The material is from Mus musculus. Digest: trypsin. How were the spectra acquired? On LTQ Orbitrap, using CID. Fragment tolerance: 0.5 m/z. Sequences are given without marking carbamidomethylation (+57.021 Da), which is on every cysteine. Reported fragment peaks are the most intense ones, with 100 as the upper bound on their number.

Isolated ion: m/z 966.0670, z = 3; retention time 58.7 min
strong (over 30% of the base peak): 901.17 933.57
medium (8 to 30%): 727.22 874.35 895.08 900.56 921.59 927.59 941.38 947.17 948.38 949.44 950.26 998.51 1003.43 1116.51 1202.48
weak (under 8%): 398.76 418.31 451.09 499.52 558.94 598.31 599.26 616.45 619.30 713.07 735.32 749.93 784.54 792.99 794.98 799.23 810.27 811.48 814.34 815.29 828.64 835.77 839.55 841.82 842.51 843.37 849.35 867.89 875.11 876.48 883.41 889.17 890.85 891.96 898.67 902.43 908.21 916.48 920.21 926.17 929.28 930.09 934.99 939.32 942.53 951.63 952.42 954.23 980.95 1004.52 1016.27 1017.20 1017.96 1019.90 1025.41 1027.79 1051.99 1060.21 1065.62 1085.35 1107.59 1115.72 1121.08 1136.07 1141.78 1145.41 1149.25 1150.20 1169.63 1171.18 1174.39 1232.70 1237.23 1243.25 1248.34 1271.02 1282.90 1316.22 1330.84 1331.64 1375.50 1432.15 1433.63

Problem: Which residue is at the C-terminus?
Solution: Arginine, i.e. R.

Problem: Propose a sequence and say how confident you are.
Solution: {"KELKDLFELDS[Phospho]S[Phospho]EGEDSTDFFER": "99%"}

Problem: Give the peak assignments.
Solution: 933.57 -> p-H3PO4 3+, 901.17 -> y7, 949.44 -> b16-H3PO4 2+, 998.51 -> b16 2+, 941.38 -> b15 2+, 1003.43 -> b8, 1116.51 -> b9, 874.35 -> b7, 947.17 -> y15 2+, 1202.48 -> y10, 727.22 -> b6, 1174.39 -> b20-H3PO4 2+, 1016.27 -> y8, 598.31 -> y4, 1017.20 -> y8 M+1, 1004.52 -> b8 M+1, 1145.41 -> y9, 814.34 -> y6

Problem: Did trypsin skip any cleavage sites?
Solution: n = 2; after K1 and K4.

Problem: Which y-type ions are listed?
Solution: y4, y6, y7, y8, y9, y10 and y15.

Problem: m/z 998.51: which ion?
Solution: The ion b16 2+ accounts for m/z 998.51: the first 16 residues (KELKDLFELDSSEGED), charge 2+.